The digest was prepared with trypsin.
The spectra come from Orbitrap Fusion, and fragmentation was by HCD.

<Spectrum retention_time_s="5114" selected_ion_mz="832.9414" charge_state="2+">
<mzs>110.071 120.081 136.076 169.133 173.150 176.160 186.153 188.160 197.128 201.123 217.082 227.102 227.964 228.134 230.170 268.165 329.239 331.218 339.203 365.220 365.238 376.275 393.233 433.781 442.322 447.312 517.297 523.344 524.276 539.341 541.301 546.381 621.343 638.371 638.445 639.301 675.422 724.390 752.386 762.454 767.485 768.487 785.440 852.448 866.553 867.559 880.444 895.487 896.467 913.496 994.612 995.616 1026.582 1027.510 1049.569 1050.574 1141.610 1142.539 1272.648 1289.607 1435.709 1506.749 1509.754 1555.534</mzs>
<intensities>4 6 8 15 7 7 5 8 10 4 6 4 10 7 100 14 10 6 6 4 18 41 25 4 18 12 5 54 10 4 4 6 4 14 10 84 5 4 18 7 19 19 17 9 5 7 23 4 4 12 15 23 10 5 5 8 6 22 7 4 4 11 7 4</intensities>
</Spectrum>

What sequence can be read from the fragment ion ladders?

The precursor m/z of 832.9414 at charge 2+ translates to a neutral mass of 1663.868 Da.

y series, C-terminal residue first, counted from water plus a proton (19.018):
y1 376.275: +357.257 = K(+229.16)
y2 523.344: +147.069 = F
y3 638.371: +115.027 = D
y4 785.440: +147.069 = F
y5 913.496: +128.056 = Q
y6 1026.582: +113.086 = L/I
y7 1141.610: +115.028 = D
y8 1272.648: +131.038 = M
From the last y ion to the whole peptide (MH+): 392.23 = Y with the terminal +229.16

b ions in order from the N-terminus, measured from a proton (1.007):
b1 393.233: +392.226 = Y with the terminal +229.16
b2 524.276: +131.043 = M
b3 639.301: +115.025 = D
b4 752.386: +113.085 = L/I
b5 880.444: +128.058 = Q
b6 1027.510: +147.066 = F
b7 1142.539: +115.029 = D
b8 1289.607: +147.068 = F
From the last b ion to the whole peptide (MH+ - H2O): 357.26 = K(+229.16)

(tmt)-YMDIQFDFK(tmt), calculated mass 1663.869 Da, is the peptide that was matched. The ladders do not distinguish L from I.

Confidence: confident
Fragment matches: 120.08 = imm(F), 136.08 = imm(Y), 230.17 = tag ion, 365.24 = a1, 376.28 = y1, 393.23 = b1, 523.34 = y2, 524.28 = b2, 621.34 = y3-NH3, 638.37 = y3, 639.30 = b3, 724.39 = a4, 752.39 = b4, 785.44 = y4, 852.45 = a5, 880.44 = b5, 895.49 = y5-H2O, 896.47 = y5-NH3, 913.50 = y5, 1026.58 = y6, 1027.51 = b6, 1141.61 = y7, 1142.54 = b7, 1272.65 = y8, 1289.61 = b8